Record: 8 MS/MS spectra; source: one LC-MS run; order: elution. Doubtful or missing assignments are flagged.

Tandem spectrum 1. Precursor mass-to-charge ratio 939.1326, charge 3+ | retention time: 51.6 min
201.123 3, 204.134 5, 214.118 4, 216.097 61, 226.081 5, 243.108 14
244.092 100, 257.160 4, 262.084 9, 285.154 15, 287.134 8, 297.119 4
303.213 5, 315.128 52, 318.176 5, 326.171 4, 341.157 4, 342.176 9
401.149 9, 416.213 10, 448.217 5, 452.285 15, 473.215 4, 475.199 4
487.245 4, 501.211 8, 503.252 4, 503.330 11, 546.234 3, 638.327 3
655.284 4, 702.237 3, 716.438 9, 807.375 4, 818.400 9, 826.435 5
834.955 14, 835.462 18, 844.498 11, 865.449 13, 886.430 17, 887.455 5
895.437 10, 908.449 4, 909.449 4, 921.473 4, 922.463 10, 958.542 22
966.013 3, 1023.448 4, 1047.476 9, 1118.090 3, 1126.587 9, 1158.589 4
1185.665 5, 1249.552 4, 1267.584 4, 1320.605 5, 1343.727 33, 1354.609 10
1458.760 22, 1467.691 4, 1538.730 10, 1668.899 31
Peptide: [Carbamidomethyl]-DAAWTANVNM[Oxidation]PIDGTNINGANVSIKR 35%; else D[Carbamidomethyl]AAWTANVNM[Oxidation]PIDGTNINGANVSIKR 5%; else something unlisted 60%
Localization is not certain.
Assignments (best match): 303.213 -> y2; 503.330 -> y4; 716.438 -> y6; 844.498 -> y8; 958.542 -> y9; 1185.665 -> y11; 1343.727 -> y13; 1458.760 -> y14; 1668.899 -> y16; 834.955 -> y16++; 244.092 -> b2; 315.128 -> b3; 501.211 -> b4; 826.435 -> y16-NH3++; 226.081 -> b2-H2O; 297.119 -> b3-H2O; 655.284 -> b6-H2O; 216.097 -> a2; 287.134 -> a3; 473.215 -> a4; 201.123 -> int. SI; 214.118 -> int. NV; 243.108 -> int. NGA; 262.084 -> int. NM[Oxidation]; 285.154 -> int. ANV; 326.171 -> int. PID; 342.176 -> int. NIN; 475.199 -> int. NVNM[Oxidation]; 835.462 -> y16++ iso1

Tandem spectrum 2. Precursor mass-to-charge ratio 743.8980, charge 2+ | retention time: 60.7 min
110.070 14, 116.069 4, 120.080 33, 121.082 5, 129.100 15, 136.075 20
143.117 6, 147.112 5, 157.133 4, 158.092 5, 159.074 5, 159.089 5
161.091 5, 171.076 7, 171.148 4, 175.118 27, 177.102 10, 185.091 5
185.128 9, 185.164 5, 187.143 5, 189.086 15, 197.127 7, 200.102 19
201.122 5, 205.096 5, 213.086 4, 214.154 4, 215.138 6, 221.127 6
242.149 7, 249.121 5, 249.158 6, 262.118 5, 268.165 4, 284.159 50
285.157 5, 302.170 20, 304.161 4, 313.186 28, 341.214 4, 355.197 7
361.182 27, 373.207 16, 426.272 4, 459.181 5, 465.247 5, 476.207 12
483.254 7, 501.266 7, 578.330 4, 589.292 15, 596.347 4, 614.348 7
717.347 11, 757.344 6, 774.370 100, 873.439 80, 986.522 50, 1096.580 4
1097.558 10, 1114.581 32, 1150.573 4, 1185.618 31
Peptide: STIAQLVGQLDE[Carbamidomethyl]R 65%; else STIAQLVGQLD[Carbamidomethyl]ER 10%; else something unlisted 25%
Localization is not certain.
Assignments (best match): 175.118 -> y1; 361.182 -> y2; 476.207 -> y3; 589.292 -> y4; 717.347 -> y5; 774.370 -> y6; 873.439 -> y7; 986.522 -> y8; 1114.581 -> y9; 1185.618 -> y10; 189.086 -> b2; 302.170 -> b3; 373.207 -> b4; 501.266 -> b5; 614.348 -> b6; 158.092 -> y1-NH3; 459.181 -> y3-NH3; 757.344 -> y6-NH3; 1096.580 -> y9-H2O; 1097.558 -> y9-NH3; 171.076 -> b2-H2O; 284.159 -> b3-H2O; 355.197 -> b4-H2O; 483.254 -> b5-H2O; 161.091 -> a2; 157.133 -> int. IA-CO; 185.128 -> int. IA; 187.143 -> int. TI-CO; 197.127 -> int. TI-H2O; 200.102 -> int. AQ; 214.154 -> int. QL-CO; 215.138 -> int. TI; 242.149 -> int. QL; 285.157 -> int. VGQ; 313.186 -> int. IAQ; 426.272 -> int. IAQL

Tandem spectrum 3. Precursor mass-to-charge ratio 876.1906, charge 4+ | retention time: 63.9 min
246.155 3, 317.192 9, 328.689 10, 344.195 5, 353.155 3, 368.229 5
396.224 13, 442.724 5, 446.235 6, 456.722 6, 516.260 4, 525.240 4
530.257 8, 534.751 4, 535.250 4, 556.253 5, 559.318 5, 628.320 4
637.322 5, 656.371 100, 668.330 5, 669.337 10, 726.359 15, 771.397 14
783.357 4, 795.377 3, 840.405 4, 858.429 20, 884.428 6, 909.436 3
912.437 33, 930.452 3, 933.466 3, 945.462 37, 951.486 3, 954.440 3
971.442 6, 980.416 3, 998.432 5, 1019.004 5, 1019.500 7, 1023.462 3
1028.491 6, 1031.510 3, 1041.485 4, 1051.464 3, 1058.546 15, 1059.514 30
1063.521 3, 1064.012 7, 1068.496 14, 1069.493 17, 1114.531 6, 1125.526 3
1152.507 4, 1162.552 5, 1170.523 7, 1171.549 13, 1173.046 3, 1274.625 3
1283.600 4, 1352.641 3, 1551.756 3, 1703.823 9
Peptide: TVVTDHNAIDLD[Carbamidomethyl]QAKIEDLLATPSTDTFSSAR 10%; else TVVTDHNAID[Carbamidomethyl]LDQAKIEDLLATPSTDTFSSAR 10%; else TVVTDHNAIDLDQAKIED[Carbamidomethyl]LLATPSTDTFSSAR 10%; else TVVTDHNAIDLDQAKIE[Carbamidomethyl]DLLATPSTDTFSSAR 10%; else something unlisted 60%
Localization is not certain.
Assignments (best match): 246.155 -> y2; 668.330 -> y6; 783.357 -> y7; 884.428 -> y8; 971.442 -> y9; 1068.496 -> y10; 534.751 -> y10++; 912.437 -> y17++; 516.260 -> b5; 951.486 -> b9; 945.462 -> b26+++; 1051.464 -> y10-NH3; 1152.507 -> y11-NH3; 933.466 -> b9-H2O; 525.240 -> b10-NH3++; 1162.552 -> b11-NH3; 535.250 -> y10++ iso1; 1069.493 -> y10 iso1

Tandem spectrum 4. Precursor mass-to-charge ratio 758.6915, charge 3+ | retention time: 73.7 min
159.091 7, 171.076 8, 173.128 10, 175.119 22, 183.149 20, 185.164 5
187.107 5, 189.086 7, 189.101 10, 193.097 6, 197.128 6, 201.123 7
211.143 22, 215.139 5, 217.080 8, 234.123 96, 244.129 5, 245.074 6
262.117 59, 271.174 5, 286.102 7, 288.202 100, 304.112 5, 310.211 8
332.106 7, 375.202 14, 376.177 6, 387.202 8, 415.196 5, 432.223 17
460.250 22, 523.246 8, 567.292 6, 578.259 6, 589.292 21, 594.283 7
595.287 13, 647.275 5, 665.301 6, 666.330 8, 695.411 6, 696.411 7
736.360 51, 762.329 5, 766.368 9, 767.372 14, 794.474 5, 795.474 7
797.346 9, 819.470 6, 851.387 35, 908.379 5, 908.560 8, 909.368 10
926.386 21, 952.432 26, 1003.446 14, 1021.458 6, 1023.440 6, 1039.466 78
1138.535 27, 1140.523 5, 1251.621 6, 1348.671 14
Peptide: [Carbamidomethyl]-GFLGYSDEPLVSTDFEGDLR 70%; else something unlisted 30%
Assignments: 175.119 -> y1; 288.202 -> y2; 460.250 -> y4; 589.292 -> y5; 736.360 -> y6; 851.387 -> y7; 952.432 -> y8; 1039.466 -> y9; 1138.535 -> y10; 1251.621 -> y11; 1348.671 -> y12; 262.117 -> b2; 375.202 -> b3; 432.223 -> b4; 595.287 -> b5; 797.346 -> b7; 926.386 -> b8; 1023.440 -> b9; 271.174 -> y2-NH3; 1021.458 -> y9-H2O; 666.330 -> y12-NH3++; 908.379 -> b8-H2O; 234.123 -> a2; 567.292 -> a5; 171.076 -> int. ST-H2O; 183.149 -> int. PL-CO; 187.107 -> int. VS; 189.086 -> int. ST; 211.143 -> int. PL; 217.080 -> int. TD; 245.074 -> int. DE; 286.102 -> int. STD-H2O; 304.112 -> int. STD; 310.211 -> int. PLV; 332.106 -> int. SDE

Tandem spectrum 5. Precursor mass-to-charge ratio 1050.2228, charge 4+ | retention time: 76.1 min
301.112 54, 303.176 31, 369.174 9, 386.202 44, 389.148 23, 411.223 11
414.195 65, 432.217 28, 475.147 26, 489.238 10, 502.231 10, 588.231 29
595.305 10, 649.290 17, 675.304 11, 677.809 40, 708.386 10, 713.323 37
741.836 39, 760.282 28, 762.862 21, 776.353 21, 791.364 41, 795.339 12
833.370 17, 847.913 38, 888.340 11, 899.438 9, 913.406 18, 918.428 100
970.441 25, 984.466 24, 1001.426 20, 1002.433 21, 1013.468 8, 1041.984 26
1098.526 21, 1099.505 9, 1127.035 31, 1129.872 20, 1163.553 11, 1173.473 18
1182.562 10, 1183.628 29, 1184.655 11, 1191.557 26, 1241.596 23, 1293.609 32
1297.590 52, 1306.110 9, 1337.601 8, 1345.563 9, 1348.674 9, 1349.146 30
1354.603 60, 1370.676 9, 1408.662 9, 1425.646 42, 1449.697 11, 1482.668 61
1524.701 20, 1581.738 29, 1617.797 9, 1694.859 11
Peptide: AGGDLPM[Oxidation]DDIGDATNEEVEGLDC[Carbamidomethyl]LIVGAPTWH[Carbamidomethyl]TGADEQR 45%; else AGGDLPM[Oxidation]DDIGDATNEEVEGLDC[Carbamidomethyl]LIVGAPTWHTGAD[Carbamidomethyl]EQR 15%; else AGGDLPM[Oxidation]DDIGDATNEEVEGLDC[Carbamidomethyl]LIVGAPTWHTGADE[Carbamidomethyl]QR 5%; else something unlisted 35%
Localization is not certain.
Assignments (best match): 303.176 -> y2; 432.217 -> y3; 675.304 -> y6; 776.353 -> y7; 970.441 -> y8; 1354.603 -> y11; 677.809 -> y11++; 1425.646 -> y12; 713.323 -> y12++; 1482.668 -> y13; 741.836 -> y13++; 1581.738 -> y14; 791.364 -> y14++; 847.913 -> y15++; 984.466 -> y17++; 1041.984 -> y18++; 1098.526 -> y19++; 1127.035 -> y20++; 1191.557 -> y21++; 301.112 -> b4; 414.195 -> b5; 888.340 -> b9; 1001.426 -> b10; 1173.473 -> b12; 1345.563 -> b14; 1337.601 -> y11-NH3; 1182.562 -> y21-H2O++; 386.202 -> a5; 389.148 -> int. LDC[Carbamidomethyl]; 475.147 -> int. PM[Oxidation]DD; 502.231 -> int. LDC[Carbamidomethyl]L; 588.231 -> int. PM[Oxidation]DDI; 1002.433 -> b10 iso1

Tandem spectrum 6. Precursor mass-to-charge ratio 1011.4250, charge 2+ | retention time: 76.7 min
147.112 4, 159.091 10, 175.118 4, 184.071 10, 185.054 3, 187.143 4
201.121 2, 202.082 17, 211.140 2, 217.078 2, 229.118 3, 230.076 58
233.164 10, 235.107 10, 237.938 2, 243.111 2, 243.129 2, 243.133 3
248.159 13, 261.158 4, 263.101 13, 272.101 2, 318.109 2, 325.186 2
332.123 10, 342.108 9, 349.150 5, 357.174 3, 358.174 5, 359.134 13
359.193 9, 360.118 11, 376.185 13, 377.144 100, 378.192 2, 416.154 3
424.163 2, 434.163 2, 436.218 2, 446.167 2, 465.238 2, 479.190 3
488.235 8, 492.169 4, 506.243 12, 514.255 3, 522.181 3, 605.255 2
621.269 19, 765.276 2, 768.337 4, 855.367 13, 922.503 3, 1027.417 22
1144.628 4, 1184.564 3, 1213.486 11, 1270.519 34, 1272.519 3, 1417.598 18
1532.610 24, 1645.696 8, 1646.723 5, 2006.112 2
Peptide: NDFIDFGWD[Carbamidomethyl]SFDEETK 90%
Mods: carbamidomethylation on D9
Molecular formula: C91H120N20O33
Calculated monoisotopic mass: 2020.8327 Da
Explained intensity: 78%
Stretches of unproven order: N1-D2
Assignments: 147.112 -> y1; 248.159 -> y2; 506.243 -> y4; 621.269 -> y5; 768.337 -> y6; 855.367 -> y7; 1027.417 -> y8; 1213.486 -> y9; 1270.519 -> y10; 1532.610 -> y12; 1645.696 -> y13; 230.076 -> b2; 377.144 -> b3; 605.255 -> b5; 359.193 -> y3-H2O; 488.235 -> y4-H2O; 359.134 -> b3-H2O; 360.118 -> b3-NH3; 202.082 -> a2; 349.150 -> a3; 201.121 -> int. ID-CO; 229.118 -> int. ID; 233.164 -> int. FI-CO; 235.107 -> int. SF; 261.158 -> int. FI; 263.101 -> int. DF; 376.185 -> int. DFI; 416.154 -> int. GWD[Carbamidomethyl]; 446.167 -> int. WD[Carbamidomethyl]S; 522.181 -> int. D[Carbamidomethyl]SFD; 159.091 -> W immonium

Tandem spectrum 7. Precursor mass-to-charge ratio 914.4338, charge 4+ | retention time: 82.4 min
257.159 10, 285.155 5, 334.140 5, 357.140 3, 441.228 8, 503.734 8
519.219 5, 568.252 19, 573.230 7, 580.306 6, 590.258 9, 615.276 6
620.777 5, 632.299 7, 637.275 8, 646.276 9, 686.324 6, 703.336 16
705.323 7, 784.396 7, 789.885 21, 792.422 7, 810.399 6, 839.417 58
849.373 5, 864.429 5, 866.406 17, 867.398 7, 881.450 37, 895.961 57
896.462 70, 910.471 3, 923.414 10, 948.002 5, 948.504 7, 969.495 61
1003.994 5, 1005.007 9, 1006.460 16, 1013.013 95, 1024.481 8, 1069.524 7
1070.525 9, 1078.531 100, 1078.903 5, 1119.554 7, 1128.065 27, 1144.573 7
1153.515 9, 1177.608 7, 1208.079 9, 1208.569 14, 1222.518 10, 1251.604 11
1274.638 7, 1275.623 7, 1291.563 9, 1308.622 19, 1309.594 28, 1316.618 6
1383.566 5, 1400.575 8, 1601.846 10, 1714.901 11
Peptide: IN[Deamidated]AFNAAYGTESC[Carbamidomethyl]VMSFIVNRPSNEPGFYLER 75%; else INAFN[Deamidated]AAYGTESC[Carbamidomethyl]VMSFIVNRPSNEPGFYLER 20%
Localization is not certain.
Species: Phaeodactylum tricornutum
Assignments (best match): 580.306 -> y4; 784.396 -> y6; 881.450 -> y7; 441.228 -> y7++; 1308.622 -> y11; 789.885 -> y13++; 839.417 -> y14++; 895.961 -> y15++; 969.495 -> y16++; 1013.013 -> y17++; 1078.531 -> y18++; 1128.065 -> y19++; 1208.079 -> y20++; 1251.604 -> y21++; 632.299 -> b6; 703.336 -> b7; 866.406 -> b8; 1024.481 -> b10; 1153.515 -> b11; 1400.575 -> b13; 864.429 -> y7-NH3; 1069.524 -> y18-H2O++; 1119.554 -> y19-NH3++; 615.276 -> b6-NH3; 849.373 -> b8-NH3; 1006.460 -> b10-H2O; 334.140 -> int. N[Deamidated]AF; 896.462 -> y15++ iso1

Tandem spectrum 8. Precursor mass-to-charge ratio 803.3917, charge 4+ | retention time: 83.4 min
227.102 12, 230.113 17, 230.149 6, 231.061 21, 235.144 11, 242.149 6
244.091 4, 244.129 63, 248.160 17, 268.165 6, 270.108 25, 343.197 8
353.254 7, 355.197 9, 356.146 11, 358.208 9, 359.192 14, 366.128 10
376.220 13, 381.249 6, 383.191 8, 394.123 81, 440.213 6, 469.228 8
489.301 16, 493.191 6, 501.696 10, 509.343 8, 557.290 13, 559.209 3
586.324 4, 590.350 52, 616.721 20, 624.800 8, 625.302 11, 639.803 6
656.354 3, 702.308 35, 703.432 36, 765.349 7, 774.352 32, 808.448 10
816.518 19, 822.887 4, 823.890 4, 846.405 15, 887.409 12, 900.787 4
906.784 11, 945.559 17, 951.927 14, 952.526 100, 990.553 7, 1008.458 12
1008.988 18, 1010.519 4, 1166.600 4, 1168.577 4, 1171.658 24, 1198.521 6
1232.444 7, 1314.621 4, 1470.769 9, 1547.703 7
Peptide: DDYVPGDLGFDPLGLKPSDPEELITLQTK with a calcium ion in place of two protons (+37.947 Da) (unlocalised) 90%
Species: Phaeodactylum tricornutum
Assignments: 248.160 -> y2; 376.220 -> y3; 489.301 -> y4; 590.350 -> y5; 703.432 -> y6; 816.518 -> y7; 945.559 -> y8; 1171.658 -> y10; 586.324 -> y10++; 1470.769 -> y13; 1168.577 -> y21++; 906.784 -> y25+++; 231.061 -> b2; 394.123 -> b3; 493.191 -> b4; 1232.444 -> b11; 230.149 -> y2-H2O; 358.208 -> y3-H2O; 359.192 -> y3-NH3; 366.128 -> a3; 268.165 -> int. PLG; 270.108 -> int. PGD; 343.197 -> int. TLQ; 356.146 -> int. PEE; 381.249 -> int. PLGL; 383.191 -> int. PGDL; 440.213 -> int. PGDLG; 469.228 -> int. PEEL; 509.343 -> int. PLGLK

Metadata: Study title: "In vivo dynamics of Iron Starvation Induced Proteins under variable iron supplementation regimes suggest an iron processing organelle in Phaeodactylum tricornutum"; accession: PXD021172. The sample analysed here came from Phaeodactylum tricornutum. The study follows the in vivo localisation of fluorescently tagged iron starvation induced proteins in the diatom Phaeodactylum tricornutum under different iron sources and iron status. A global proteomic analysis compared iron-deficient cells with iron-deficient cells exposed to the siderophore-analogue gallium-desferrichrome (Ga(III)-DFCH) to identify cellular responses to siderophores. Digestion: trypsin. Run on Q Exactive Plus.